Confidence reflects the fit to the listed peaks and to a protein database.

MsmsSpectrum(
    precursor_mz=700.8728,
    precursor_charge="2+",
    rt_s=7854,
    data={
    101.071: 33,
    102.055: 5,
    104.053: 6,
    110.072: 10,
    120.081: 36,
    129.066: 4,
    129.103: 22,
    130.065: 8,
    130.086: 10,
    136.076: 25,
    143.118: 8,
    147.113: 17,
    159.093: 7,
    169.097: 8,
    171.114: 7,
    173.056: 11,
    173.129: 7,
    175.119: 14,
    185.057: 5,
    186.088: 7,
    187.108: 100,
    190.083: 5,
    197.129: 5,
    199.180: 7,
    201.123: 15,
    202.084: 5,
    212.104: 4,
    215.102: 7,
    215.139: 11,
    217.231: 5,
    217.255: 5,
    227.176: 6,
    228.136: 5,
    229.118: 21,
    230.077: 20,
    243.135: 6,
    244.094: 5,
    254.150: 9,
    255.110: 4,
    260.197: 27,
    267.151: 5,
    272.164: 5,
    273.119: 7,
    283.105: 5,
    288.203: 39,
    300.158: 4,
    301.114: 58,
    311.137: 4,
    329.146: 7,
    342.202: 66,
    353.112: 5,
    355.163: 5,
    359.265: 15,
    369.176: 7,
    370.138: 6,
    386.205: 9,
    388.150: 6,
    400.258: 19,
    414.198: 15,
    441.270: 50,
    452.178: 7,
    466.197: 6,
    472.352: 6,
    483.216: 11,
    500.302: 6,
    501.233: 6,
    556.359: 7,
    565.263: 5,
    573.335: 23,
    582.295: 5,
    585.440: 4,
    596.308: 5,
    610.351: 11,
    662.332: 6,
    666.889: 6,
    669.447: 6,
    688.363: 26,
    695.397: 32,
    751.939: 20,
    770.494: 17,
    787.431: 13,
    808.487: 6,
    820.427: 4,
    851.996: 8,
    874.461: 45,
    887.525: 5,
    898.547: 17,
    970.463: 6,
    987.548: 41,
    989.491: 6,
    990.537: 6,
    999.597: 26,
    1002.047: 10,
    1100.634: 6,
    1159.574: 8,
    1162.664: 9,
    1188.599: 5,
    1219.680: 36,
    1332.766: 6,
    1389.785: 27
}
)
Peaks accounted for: [(175.119, "y1"), (288.203, "y2"), (573.335, "y5"), (688.363, "y6"), (787.431, "y7"), (874.461, "y8"), (987.548, "y9"), (1100.634, "y10"), (173.056, "b2"), (301.114, "b3"), (414.198, "b4"), (386.205, "y3-NH3"), (283.105, "b3-H2O"), (596.308, "b6-H2O"), (273.119, "a3"), (342.202, "internal-IDL"), (101.071, "imm Q")]
Rank 1: GDQILSVN(deam)GIDLR - high
PTMs: deamidation on N8 | Explained intensity: 31% | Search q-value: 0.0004 | From protein: Disks large homolog 2 (DLG2, Q15700) | Species: Homo sapiens | Precursor neutral mass: 1399.731 Da | Order not fixed by the main ion series: G1-D2, G9-D11

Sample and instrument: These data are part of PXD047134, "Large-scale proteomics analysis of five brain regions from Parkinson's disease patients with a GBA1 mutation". Taxon: Homo sapiens. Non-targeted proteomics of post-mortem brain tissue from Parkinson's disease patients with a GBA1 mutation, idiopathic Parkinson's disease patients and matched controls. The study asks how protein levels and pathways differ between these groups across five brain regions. Experimental condition: material: brain tissue; clinical group: idiopathic Parkinson's disease. Proteins were digested with trypsin. The peptide ions were fragmented by HCD; the mass spectrometer was Q Exactive HF.